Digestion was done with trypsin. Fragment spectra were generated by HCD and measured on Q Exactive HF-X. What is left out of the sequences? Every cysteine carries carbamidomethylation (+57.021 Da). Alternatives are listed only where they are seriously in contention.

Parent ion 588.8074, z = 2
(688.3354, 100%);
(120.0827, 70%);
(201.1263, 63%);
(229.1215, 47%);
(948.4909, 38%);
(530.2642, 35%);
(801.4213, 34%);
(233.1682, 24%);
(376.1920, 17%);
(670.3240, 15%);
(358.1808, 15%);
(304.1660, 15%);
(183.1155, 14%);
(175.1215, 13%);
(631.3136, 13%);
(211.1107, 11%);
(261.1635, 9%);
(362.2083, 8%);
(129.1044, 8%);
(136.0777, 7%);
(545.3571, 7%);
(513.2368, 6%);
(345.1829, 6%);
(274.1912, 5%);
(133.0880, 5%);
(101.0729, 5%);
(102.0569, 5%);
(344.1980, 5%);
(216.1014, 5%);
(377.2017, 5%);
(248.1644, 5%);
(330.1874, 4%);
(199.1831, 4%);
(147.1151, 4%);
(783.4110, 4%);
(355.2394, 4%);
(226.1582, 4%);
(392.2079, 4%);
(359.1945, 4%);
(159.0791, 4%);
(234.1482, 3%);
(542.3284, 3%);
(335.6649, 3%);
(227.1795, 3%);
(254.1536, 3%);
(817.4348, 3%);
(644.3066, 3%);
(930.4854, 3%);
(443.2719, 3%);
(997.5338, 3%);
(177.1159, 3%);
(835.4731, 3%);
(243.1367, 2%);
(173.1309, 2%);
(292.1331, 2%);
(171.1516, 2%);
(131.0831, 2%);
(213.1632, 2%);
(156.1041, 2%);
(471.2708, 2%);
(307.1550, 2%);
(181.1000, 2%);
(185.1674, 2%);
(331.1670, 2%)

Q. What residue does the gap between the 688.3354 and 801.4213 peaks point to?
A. Gap of 113.0859 observed, consistent with residue mass 113.0841 for leucine or isoleucine (L/I).

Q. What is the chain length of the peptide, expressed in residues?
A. The peptide has 10 residues.

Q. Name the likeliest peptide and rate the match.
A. EVFLGTPEER
Confidence: 99%

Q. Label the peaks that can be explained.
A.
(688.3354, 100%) y6+;
(120.0827, 70%) immonium F;
(201.1263, 63%) a2+;
(229.1215, 47%) b2+;
(948.4909, 38%) y8+;
(530.2642, 35%) y4+;
(801.4213, 34%) y7+;
(233.1682, 24%) internal FL-CO;
(376.1920, 17%) b3+;
(670.3240, 15%) y6-H2O+;
(358.1808, 15%) b3-H2O+;
(304.1660, 15%) y2+;
(183.1155, 14%) none;
(175.1215, 13%) y1+;
(631.3136, 13%) y5+;
(211.1107, 11%) b2-H2O+;
(261.1635, 9%) internal FL;
(362.2083, 8%) none;
(129.1044, 8%) none;
(136.0777, 7%) none;
(545.3571, 7%) none;
(513.2368, 6%) y4-NH3+;
(345.1829, 6%) none;
(274.1912, 5%) none;
(133.0880, 5%) none;
(101.0729, 5%) none;
(102.0569, 5%) a1+;
(344.1980, 5%) none;
(216.1014, 5%) none;
(377.2017, 5%) none;
(248.1644, 5%) none;
(330.1874, 4%) none;
(199.1831, 4%) none;
(147.1151, 4%) none;
(783.4110, 4%) y7-H2O+;
(355.2394, 4%) none;
(226.1582, 4%) none;
(392.2079, 4%) y7-H2O++;
(359.1945, 4%) none;
(159.0791, 4%) internal GT;
(234.1482, 3%) none;
(542.3284, 3%) none;
(335.6649, 3%) y6-H2O++;
(227.1795, 3%) none;
(254.1536, 3%) none;
(817.4348, 3%) none;
(644.3066, 3%) none;
(930.4854, 3%) y8-H2O+;
(443.2719, 3%) none;
(997.5338, 3%) none;
(177.1159, 3%) none;
(835.4731, 3%) none;
(243.1367, 2%) none;
(173.1309, 2%) none;
(292.1331, 2%) none;
(171.1516, 2%) none;
(131.0831, 2%) internal GT-CO;
(213.1632, 2%) none;
(156.1041, 2%) none;
(471.2708, 2%) b4-H2O+;
(307.1550, 2%) y5-H2O++;
(181.1000, 2%) none;
(185.1674, 2%) none;
(331.1670, 2%) none

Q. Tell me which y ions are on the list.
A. y1, y2, y4, y5, y6, y7 and y8.

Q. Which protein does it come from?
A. Aminopeptidase (CKN69_01890, A0A2R7ZYV4, Carnobacterium divergens), residues 69 to 78; number of other genes with the same peptide: 1.

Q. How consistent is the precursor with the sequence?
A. The deviation from the calculated m/z of 588.7984 is +15.3 ppm.

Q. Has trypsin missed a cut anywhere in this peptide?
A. Zero missed sites.